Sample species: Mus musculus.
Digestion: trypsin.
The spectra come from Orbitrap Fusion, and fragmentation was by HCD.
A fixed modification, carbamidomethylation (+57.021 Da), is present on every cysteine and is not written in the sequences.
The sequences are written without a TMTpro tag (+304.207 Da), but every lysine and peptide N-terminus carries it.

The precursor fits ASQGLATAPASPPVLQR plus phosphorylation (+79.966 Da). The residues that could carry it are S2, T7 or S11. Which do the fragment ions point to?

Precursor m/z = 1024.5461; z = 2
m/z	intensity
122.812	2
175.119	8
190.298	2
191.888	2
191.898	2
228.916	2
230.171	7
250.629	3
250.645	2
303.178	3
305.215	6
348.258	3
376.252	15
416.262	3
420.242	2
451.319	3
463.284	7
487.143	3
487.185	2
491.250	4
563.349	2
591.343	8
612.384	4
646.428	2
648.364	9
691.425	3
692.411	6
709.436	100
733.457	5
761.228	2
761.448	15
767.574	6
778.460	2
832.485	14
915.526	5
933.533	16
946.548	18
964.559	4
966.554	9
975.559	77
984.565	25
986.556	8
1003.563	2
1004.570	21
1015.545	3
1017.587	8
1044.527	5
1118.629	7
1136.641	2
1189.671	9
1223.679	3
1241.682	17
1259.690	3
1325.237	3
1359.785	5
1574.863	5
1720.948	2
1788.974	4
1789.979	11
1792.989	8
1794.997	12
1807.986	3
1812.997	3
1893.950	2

Agreement with b7 at 933.533, b8 at 1004.570 and y9 at 1044.527 is found for S11 but not for T7. Agreement with b5 at 761.448, b7 at 933.533 and b8 at 1004.570 is found for S11 but not for S2. The modification sits at S11, so the peptide is ASQGLATAPAS(+79.97)PPVLQR.

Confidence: near certain, 99%
Marked peaks: 175.12 = y1, 303.18 = y2, 416.26 = y3, 612.38 = y5, 709.44 = y6, 1044.53 = y9, 376.25 = b1, 463.28 = b2, 591.34 = b3, 648.36 = b4, 761.45 = b5, 832.49 = b6, 933.53 = b7, 1004.57 = b8, 692.41 = y6-NH3, 778.46 = y7-H3PO4, 946.55 = y9-H3PO4, 1017.59 = y10-H3PO4, 1118.63 = y11-H3PO4, 1189.67 = y12-H3PO4, 1359.79 = y14-H3PO4, 1574.86 = y16-H3PO4, 915.53 = b7-H2O, 986.56 = b8-H2O, 1241.68 = b11-H3PO4, 348.26 = a1, 563.35 = a3, 733.46 = a5, 975.56 = prec-H3PO4^2, 1015.55 = prec-H2O^2, 305.22 = whole tag